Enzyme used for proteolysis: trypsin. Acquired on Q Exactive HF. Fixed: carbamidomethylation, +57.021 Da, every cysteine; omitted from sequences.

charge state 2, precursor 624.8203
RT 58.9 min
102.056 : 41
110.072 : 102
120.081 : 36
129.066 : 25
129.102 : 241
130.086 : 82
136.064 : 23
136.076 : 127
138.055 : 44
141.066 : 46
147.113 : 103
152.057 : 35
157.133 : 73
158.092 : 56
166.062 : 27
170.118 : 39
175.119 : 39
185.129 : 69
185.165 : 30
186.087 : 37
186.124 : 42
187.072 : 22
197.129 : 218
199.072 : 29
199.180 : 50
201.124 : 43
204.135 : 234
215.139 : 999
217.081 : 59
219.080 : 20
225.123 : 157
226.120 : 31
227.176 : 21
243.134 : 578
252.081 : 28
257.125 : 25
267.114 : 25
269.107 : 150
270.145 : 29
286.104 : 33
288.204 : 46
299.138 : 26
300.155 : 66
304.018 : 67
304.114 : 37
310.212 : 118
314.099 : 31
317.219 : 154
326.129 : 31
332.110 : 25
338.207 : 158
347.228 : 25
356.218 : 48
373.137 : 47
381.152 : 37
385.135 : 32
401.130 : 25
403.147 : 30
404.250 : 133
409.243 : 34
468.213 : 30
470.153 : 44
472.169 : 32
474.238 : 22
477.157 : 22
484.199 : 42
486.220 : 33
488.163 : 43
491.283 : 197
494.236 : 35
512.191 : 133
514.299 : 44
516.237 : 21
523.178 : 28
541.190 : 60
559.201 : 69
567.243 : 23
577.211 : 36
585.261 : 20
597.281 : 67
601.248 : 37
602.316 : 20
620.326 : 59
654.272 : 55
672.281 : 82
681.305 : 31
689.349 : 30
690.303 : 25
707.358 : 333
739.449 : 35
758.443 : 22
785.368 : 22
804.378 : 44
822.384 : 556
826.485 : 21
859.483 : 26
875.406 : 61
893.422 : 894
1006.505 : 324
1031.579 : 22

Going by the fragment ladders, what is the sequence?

With m/z 624.8203 and charge 2+, the precursor has a neutral mass of 1247.626 Da.

y fragments, read from the C-terminus, starting with one water and one proton (19.018):
y1 147.113: +128.095 = K
y2 204.135: +57.022 = G
y3 317.219: +113.084 = L/I
y4 404.250: +87.031 = S
y5 491.283: +87.033 = S
y6 620.326: +129.043 = E
y7 707.358: +87.032 = S
y8 822.384: +115.026 = D
y9 893.422: +71.038 = A
y10 1006.505: +113.083 = L/I
Step from the last y ion to MH+: 242.13 = a gap that fits E + L/I, or K + N (order open)

The b-ion series, read from the N-terminus, with a start of 1.007 (one proton):
b2 243.134: +242.127 = a gap that fits E + L/I, or K + N (order open)
b3 356.218: +113.084 = L/I

Partial sequence: <242.127>LADSESSLGK. Mass does not tell L from I, so L stands for either.

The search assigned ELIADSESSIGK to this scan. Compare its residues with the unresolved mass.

- EL: calculated 242.127, observed 242.127
The whole peptide comes to 1247.625 Da, against 1247.626 measured.

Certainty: 99%
Explained peaks: 102.06 is a1; 129.10 is y1-18; 130.09 is y1-17; 147.11 is y1; 157.13 is int IA-28; 185.13 is int IA; 186.12 is y2-18; 187.07 is int AD; 199.07 is int SE-18; 199.18 is int LI-28; 201.12 is int SI; 204.14 is y2; 215.14 is a2; 217.08 is int SE; 225.12 is b2-18; 227.18 is int LI; 243.13 is b2; 286.10 is int SES-18; 300.16 is int IAD; 304.11 is int SES; 314.10 is int DSE-18; 317.22 is y3; 332.11 is int DSE; 338.21 is b3-18; 356.22 is b3; 403.15 is int ADSE; 404.25 is y4; 409.24 is b4-18; 491.28 is y5; 602.32 is y6-18; 620.33 is y6; 689.35 is y7-18; 707.36 is y7; 804.38 is y8-18; 822.38 is y8; 875.41 is y9-18; 893.42 is y9; 1006.51 is y10